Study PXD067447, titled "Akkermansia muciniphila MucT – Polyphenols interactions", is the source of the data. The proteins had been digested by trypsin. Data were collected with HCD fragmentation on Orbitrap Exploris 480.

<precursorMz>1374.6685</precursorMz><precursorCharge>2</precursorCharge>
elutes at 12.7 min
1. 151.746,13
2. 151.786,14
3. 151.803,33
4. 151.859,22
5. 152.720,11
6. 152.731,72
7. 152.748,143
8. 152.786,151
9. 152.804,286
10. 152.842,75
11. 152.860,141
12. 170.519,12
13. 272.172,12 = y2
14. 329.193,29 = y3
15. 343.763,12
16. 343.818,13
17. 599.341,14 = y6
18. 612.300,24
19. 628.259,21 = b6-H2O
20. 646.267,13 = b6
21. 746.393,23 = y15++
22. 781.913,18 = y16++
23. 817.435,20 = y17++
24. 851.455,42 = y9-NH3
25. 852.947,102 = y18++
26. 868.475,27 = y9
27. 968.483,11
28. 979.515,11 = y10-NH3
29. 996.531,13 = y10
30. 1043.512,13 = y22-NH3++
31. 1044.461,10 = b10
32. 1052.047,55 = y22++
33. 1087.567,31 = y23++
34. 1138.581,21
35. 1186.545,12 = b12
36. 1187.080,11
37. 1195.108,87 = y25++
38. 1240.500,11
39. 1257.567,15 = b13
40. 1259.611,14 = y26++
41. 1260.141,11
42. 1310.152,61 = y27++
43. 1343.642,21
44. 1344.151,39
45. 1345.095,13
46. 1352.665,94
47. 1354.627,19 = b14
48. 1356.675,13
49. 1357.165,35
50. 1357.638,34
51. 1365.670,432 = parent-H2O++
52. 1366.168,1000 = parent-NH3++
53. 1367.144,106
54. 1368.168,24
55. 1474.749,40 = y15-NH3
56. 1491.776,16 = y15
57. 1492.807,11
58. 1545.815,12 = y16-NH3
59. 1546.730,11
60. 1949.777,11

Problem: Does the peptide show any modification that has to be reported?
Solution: The answer is no.

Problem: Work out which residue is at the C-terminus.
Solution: Residue: arginine (R).

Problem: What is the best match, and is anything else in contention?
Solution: {"ETENTAPATEAAAPAQAQQPATGGRGPR": 0.99}

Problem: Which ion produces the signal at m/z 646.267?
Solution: Identity of m/z 646.267: b6 - the first 6 residues (ETENTA), charge 1+.

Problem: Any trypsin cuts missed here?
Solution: 1, on the C-terminal side of R25.

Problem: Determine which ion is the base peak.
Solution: m/z 1366.168: parent-NH3++, the whole peptide after loss of ammonia.

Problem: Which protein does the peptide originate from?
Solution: Small ribosomal subunit protein uS5 (rpsE, A0A2N8I790), residues 4 to 31.